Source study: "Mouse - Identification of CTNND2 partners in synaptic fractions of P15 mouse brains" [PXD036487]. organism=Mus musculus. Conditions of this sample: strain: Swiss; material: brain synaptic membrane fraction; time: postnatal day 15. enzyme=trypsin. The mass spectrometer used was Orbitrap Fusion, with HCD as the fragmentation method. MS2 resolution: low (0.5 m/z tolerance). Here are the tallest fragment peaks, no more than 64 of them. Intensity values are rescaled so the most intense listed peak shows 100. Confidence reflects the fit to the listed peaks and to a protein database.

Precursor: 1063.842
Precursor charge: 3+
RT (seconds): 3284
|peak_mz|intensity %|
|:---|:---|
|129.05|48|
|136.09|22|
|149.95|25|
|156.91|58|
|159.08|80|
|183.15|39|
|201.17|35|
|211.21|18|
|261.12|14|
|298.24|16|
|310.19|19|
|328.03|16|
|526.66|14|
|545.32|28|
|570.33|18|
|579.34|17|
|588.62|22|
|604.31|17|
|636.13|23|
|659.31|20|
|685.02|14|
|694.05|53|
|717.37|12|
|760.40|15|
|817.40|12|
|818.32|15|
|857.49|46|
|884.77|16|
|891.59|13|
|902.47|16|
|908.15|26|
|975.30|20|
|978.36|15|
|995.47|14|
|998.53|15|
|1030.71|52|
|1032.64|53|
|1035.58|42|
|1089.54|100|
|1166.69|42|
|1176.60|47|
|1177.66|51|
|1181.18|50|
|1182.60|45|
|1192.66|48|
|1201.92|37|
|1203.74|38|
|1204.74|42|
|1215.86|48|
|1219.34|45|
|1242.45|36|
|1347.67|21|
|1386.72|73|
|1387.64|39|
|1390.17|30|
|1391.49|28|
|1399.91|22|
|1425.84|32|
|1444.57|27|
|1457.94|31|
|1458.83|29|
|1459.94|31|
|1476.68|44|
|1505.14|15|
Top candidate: RSNSVDTGPSSSLSTPTEPLSPTSSLGEERN
P(correct): 90%
Other possibilities: none close
Mods: none; Monoisotopic mass: 3188.5069 Da; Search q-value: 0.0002; Source protein: Glycogen [starch] synthase, muscle (Gys1, Q9Z1E4); Observed mass: 3188.504 Da; Order not shown by the fragments: R1-D6, P9-S14, P16-E18, P19-L20, P22-T23, G27-N31
Ion assignments:
* 129.05 = a1+
* 588.62 = b12++ or y11++
* 604.31 = y5+
* 659.31 = b6+
* 694.05 = y13++
* 717.37 = y6+
* 760.40 = b7+
* 817.40 = b8+
* 857.49 = y16++
* 891.59 = y8+
* 902.47 = b18++
* 908.15 = y17++
* 998.53 = b20-H2O++
* 1089.54 = y10+
* 1176.60 = y11+
* 1215.86 = y24++
* 1347.67 = a14+
* 1386.72 = y13+
* 1387.64 = y13+ M+1
* 1476.68 = b15+